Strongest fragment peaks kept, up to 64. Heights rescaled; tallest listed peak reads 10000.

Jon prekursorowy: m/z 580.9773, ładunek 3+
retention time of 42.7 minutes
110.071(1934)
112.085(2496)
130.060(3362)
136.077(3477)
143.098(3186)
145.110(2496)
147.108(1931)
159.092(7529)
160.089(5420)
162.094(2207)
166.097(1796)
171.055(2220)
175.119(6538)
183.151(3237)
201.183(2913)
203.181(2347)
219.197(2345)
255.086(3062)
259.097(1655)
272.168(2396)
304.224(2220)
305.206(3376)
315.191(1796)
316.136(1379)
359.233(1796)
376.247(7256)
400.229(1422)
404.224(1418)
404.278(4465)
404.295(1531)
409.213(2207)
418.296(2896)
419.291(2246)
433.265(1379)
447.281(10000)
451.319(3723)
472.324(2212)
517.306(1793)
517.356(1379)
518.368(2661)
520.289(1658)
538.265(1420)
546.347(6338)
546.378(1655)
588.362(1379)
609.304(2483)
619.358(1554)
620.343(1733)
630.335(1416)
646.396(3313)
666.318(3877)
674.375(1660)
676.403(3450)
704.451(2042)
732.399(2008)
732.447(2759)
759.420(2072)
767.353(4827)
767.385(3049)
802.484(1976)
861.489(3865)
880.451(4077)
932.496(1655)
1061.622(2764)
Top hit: [iTRAQ8plex]-AAVWEITGAEFSR (confidence 99%)
Mods: an iTRAQ 8-plex tag on the N-terminus | Formula: C72[13C]7H121N20[15N]O23 | Theoretical neutral mass: 1739.9149 Da | Explained intensity: 37% | Backbone bonds with an ion: 11 of 12 | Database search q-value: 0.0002 | Protein match: DNA ligase 3 (Lig3, P97386) | Location: 784-796 | Species: Mus musculus | Neutral mass: 1739.910 Da | Order not fixed by the main ion series: F11-S12
Identified fragments: 175.119 is y1, 409.213 is y3, 538.265 is y4, 609.304 is y5, 666.318 is y6, 767.353 is y7, 880.451 is y8, 376.247 is b1, 447.281 is b2, 546.347 is b3, 732.447 is b4, 861.489 is b5, 419.291 is a2, 518.368 is a3, 159.092 is Imm-W

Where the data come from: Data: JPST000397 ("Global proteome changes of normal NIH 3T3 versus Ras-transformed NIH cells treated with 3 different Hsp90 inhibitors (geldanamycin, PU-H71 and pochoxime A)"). The sample is from Mus musculus. Sample details: material: cultured fibroblast cells; time: 24 h treatment; medium: DMEM with 10% fetal bovine serum; mixed in run: normal NIH-3T3 and Ras-transformed NIH-3T3 cells treated with vehicle (DMSO), geldanamycin, PU-H71 or pochoxime A. The protein sample was treated with trypsin for digestion. Instrument for these spectra: TripleTOF 5600.